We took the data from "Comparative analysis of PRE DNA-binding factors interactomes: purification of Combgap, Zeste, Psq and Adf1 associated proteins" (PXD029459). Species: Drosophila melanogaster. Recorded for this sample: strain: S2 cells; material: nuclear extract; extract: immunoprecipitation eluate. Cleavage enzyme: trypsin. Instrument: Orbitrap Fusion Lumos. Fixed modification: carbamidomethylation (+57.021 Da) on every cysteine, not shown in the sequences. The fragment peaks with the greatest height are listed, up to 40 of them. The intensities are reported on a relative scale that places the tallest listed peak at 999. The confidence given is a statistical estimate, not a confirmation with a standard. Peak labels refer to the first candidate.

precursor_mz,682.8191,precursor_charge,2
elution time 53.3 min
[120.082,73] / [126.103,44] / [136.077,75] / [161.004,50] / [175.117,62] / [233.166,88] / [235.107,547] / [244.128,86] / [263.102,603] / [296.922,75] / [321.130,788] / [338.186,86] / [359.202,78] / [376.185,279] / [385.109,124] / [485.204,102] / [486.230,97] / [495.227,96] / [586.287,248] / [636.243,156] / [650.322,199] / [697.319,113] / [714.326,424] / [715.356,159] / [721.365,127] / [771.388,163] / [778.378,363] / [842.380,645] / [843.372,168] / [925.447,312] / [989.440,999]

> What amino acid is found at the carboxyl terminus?
Arginine, symbol R.

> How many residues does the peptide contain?
It has 10 residues.

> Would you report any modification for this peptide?
Yes. The peptide carries the following: oxidation on M8.

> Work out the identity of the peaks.
120.082 Imm-F, 136.077 Imm-Y, 175.117 y1, 235.107 a2, 263.102 b2, 338.186 y2, 376.185 b3, 486.230 y7-H2O^2+, 495.227 y7^2+, 650.322 y5-CH4SO, 714.326 y5, 778.378 y6-CH4SO, 842.380 y6, 925.447 y7-CH4SO, 989.440 y7

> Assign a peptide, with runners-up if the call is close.
DFLFQQTM(ox)YR, almost certain, 99%

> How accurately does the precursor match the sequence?
That is an error of +0.4 ppm, since the calculated m/z is 682.8188.

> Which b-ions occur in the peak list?
b2 and b3.

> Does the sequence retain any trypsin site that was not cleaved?
None.